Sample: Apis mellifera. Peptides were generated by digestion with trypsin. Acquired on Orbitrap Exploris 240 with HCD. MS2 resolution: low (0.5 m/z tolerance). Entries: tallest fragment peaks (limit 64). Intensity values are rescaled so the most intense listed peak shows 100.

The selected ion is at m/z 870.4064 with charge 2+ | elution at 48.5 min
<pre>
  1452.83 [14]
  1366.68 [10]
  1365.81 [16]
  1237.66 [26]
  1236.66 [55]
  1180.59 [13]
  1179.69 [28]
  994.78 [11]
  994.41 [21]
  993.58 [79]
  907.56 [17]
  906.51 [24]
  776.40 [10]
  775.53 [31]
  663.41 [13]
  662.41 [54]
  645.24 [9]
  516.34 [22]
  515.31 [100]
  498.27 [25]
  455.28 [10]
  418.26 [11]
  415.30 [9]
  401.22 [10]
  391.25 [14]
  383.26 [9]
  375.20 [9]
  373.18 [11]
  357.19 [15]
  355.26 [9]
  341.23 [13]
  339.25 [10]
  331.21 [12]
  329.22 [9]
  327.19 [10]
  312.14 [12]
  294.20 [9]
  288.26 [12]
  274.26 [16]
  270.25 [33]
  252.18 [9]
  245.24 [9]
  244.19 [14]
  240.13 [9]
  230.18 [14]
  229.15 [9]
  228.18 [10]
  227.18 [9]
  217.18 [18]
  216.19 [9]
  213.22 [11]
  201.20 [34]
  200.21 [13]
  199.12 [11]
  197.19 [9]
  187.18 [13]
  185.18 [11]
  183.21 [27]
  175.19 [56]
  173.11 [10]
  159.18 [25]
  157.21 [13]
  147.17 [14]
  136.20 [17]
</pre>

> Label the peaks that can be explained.
418.26 → y4
515.31 → y5
662.41 → y6
775.53 → y7
906.51 → y8
993.58 → y9
1179.69 → y10
1236.66 → y11
1365.81 → y12
1452.83 → y13
288.26 → b3
375.20 → b4
401.22 → y4-NH3
498.27 → y5-NH3
270.25 → b3-H2O
357.19 → b4-H2O
147.17 → a2
157.21 → y1-H2O or b2-H2O
175.19 → y1 or b2
159.18 → immonium W
516.34 → y5 isotope
663.41 → y6 isotope
776.40 → y7 isotope
907.56 → y8 isotope
994.41 → y9 isotope
1180.59 → y10 isotope
1237.66 → y11 isotope
1366.68 → y12 isotope

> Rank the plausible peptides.
SSLSEGWSMIFPGADR
Reliability: 0.99

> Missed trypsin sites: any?
Zero missed sites.

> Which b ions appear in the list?
b3 and b4.

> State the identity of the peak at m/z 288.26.
At m/z 288.26 the ion is b3, which denotes the first 3 residues (SSL), charge 1+.

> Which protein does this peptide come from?
GTP cyclohydrolase 1 (LOC552075, A0A7M7RCS3), residues 227 to 242.